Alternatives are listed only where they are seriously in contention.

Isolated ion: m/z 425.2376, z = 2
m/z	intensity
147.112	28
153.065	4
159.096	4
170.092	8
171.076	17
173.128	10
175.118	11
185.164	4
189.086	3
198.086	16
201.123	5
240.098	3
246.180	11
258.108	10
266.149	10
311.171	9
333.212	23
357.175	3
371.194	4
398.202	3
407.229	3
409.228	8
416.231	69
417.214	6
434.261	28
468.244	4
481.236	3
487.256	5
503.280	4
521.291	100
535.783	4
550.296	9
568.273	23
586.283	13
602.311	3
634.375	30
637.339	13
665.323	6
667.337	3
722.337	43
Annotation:
m/z 521.29: y(5)
m/z 416.23: parent-H2O++
m/z 634.38: y(6)
m/z 434.26: y(4)
m/z 147.11: y(1)
m/z 333.21: y(3)
m/z 171.08: internal ST-H2O
m/z 198.09: b(2)-H2O
m/z 586.28: b(6)-H2O
m/z 246.18: y(2)
m/z 173.13: internal SL-CO
m/z 311.17: b(3)-H2O
m/z 201.12: internal SL
m/z 503.28: y(5)-H2O
m/z 398.20: b(4)-H2O
m/z 189.09: internal ST
Rank 1: QSLSTSVK
Confidence in the match: confident
PTMs: none | Chemical formula: C35H64N10O14 | Monoisotopic mass: 848.4603 Da | Error: +0.4 ppm | Bonds covered: 6 of 7 | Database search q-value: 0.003 | Observed mass: 848.461 Da | Order not shown by the fragments: Q1-S2

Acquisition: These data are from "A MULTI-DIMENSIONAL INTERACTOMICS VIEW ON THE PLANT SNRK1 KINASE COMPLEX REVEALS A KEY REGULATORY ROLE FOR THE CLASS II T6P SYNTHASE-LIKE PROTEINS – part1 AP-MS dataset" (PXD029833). The sample is from Arabidopsis thaliana. The protein sample was treated with trypsin for digestion.